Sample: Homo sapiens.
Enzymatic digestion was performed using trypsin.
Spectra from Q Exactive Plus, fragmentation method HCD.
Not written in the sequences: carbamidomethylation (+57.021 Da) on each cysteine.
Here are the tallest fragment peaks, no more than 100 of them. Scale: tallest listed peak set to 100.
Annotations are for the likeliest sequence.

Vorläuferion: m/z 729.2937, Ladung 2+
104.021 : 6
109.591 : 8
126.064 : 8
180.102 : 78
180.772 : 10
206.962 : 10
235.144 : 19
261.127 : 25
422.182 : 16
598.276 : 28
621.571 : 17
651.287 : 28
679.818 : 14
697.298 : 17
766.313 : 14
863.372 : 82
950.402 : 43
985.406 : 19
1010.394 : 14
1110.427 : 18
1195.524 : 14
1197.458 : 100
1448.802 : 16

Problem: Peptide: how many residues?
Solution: 12 residues.

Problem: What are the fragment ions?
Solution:
261.127: b2
422.182: y3
651.287: y5
697.298: p-CH4SO^2
766.313: y6
863.372: y7
950.402: y8
1110.427: y9
1197.458: y10

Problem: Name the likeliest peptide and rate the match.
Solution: IM[Oxidation]SCSPDTQCSR (0.99)

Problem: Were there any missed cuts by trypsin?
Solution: None were missed.